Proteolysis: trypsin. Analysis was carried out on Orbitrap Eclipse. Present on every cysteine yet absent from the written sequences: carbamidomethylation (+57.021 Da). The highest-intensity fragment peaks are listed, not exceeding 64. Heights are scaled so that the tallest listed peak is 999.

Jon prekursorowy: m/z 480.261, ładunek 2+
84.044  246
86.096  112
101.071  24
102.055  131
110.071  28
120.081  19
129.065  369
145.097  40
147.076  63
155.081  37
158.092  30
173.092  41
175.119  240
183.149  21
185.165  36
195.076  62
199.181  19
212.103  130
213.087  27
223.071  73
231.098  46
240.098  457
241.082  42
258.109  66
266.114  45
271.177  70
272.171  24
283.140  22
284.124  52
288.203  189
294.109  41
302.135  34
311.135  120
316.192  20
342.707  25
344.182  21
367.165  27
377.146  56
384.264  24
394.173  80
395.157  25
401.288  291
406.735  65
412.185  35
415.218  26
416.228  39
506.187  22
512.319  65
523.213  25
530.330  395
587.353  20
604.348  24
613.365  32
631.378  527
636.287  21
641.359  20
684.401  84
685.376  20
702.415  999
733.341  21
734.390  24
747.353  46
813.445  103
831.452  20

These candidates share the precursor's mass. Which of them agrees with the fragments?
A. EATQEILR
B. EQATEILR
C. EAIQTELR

B. Per candidate, the matched b and y ions number 5 for A, 8 for B and 2 for C.

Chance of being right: 0.99
Fragment matches: immonium E-H2O (84.04); immonium L/I (86.10); immonium Q (101.07); a1 (102.06); int(AT-CO) (145.10); int(AT-H2O) (155.08); y1-NH3 (158.09); int(AT) (173.09); y1 (175.12); int(TE-H2O) (213.09); int(TE) (231.10); b2-H2O (240.10); b2-NH3 (241.08); b2 (258.11); y2-NH3 (271.18); int(ATE-H2O) (284.12); y2 (288.20); int(ATE) (302.14); b3-H2O (311.14); y5^2+ (316.19); y6-H2O^2+ (342.71); int(TEI) (344.18); y3-NH3 (384.26); y3 (401.29); y7-H2O^2+ (406.74); b4-H2O (412.19); int(ATEI) (415.22); y4-H2O (512.32); y4 (530.33); y5-H2O (613.37); y5 (631.38); y6-H2O (684.40); y6 (702.42); y7-NH3 (813.45)